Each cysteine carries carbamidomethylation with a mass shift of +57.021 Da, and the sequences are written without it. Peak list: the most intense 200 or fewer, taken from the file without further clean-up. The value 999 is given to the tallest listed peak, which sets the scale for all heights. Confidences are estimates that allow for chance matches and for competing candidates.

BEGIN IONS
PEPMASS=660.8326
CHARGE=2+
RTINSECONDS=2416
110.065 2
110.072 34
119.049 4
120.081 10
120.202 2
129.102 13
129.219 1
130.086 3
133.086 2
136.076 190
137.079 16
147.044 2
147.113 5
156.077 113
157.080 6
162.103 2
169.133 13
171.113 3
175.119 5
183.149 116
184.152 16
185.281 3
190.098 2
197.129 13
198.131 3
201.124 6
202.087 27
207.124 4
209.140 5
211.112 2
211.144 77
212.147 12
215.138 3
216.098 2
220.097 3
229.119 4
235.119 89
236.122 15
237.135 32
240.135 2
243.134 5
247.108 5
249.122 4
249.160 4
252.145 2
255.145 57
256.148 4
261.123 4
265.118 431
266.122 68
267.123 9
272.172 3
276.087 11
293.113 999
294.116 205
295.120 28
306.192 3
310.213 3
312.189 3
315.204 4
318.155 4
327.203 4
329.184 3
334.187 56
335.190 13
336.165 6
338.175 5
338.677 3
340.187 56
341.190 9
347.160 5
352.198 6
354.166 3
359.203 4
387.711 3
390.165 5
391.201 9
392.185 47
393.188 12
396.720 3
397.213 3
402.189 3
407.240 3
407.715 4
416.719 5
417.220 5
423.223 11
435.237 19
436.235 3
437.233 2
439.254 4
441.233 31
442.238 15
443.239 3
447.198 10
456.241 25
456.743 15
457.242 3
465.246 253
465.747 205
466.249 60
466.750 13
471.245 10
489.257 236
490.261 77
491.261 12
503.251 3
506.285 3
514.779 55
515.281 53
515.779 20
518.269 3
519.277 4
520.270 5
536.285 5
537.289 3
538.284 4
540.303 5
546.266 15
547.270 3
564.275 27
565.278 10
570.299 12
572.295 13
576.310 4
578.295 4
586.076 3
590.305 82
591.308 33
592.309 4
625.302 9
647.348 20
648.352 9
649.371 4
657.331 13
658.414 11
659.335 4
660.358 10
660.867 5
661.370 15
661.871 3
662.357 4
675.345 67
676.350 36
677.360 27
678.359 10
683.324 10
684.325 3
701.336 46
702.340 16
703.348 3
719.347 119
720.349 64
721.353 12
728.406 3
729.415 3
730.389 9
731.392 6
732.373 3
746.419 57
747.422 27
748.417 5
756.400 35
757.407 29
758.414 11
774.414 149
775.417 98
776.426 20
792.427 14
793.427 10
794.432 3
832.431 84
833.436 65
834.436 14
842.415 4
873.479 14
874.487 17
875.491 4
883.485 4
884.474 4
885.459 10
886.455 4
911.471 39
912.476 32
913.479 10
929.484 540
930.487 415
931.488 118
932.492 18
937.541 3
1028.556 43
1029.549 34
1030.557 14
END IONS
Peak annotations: 156.077 is y(1), 255.145 is y(2), 489.257 is y(4), 590.305 is y(5), 719.347 is y(6), 832.431 is y(7), 416.719 is y(7)++, 929.484 is y(8), 465.246 is y(8)++, 1028.556 is y(9), 514.779 is y(9)++, 293.113 is b(2), 392.185 is b(3), 237.135 is y(2)-H2O, 471.245 is y(4)-H2O, 572.295 is y(5)-H2O, 701.336 is y(6)-H2O, 407.715 is y(7)-H2O++, 911.471 is y(8)-H2O, 456.241 is y(8)-H2O++, 570.299 is y(10)-H2O++, 265.118 is a(2), 169.133 is internal-VP-CO, 183.149 is internal-PL-CO, 197.129 is internal-VP, 201.124 is internal-EV-CO, 207.124 is internal-PH-CO, 211.144 is internal-PL, 215.138 is internal-LE-CO, 229.119 is internal-EV, 235.119 is internal-PH, 243.134 is internal-LE, 310.213 is internal-VPL, 318.155 is internal-TPH-H2O, 334.187 is internal-PHV, 336.165 is internal-TPH, 340.187 is internal-PLE, 435.237 is internal-TPHV, 439.254 is internal-EVPL, 441.233 is internal-PLET, 538.284 is internal-PLETP, 675.345 is internal-PLETPH, 110.072 is immonium H, 136.076 is immonium Y, 137.079 is immonium Y 13C, 157.080 is y(1) 13C, 184.152 is internal-PL-CO 13C, 198.131 is internal-VP 13C, 212.147 is internal-PL 13C, 236.122 is internal-PH 13C, 256.148 is y(2) 13C, 266.122 is a(2) 13C, 267.123 is a(2) 13C2, 294.116 is b(2) 13C, 295.120 is b(2) 13C2, 335.190 is internal-PHV 13C, 341.190 is internal-PLE 13C, 393.188 is b(3) 13C, 417.220 is y(7)++ 13C, 442.238 is internal-PLET 13C, 443.239 is internal-PLET 13C2, 456.743 is y(8)-H2O++ 13C, 457.242 is y(8)-H2O++ 13C2, 465.747 is y(8)++ 13C, 466.249 is y(8)++ 13C2, 466.750 is y(8)++ 13C3, 490.261 is y(4) 13C, 491.261 is y(4) 13C2, 515.281 is y(9)++ 13C, 515.779 is y(9)++ 13C2, 591.308 is y(5) 13C, 592.309 is y(5) 13C2, 676.350 is internal-PLETPH 13C, 702.340 is y(6)-H2O 13C, 703.348 is y(6)-H2O 13C2, 720.349 is y(6) 13C, 721.353 is y(6) 13C2, 833.436 is y(7) 13C, 834.436 is y(7) 13C2, 912.476 is y(8)-H2O 13C, 913.479 is y(8)-H2O 13C2, 930.487 is y(8) 13C, 931.488 is y(8) 13C2, 932.492 is y(8) 13C3
Top hit: YEVPLETPHVH
Est. probability: 99%
Modified residues: none
Elemental formula: C61H89N15O18
Theoretical neutral mass: 1319.6510 Da
Matched intensity: 84%
Protein: Lysosomal alpha-glucosidase (GAA, P10253)

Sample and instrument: Sampled organism(s): Homo sapiens. The experiment used HCD for fragmentation.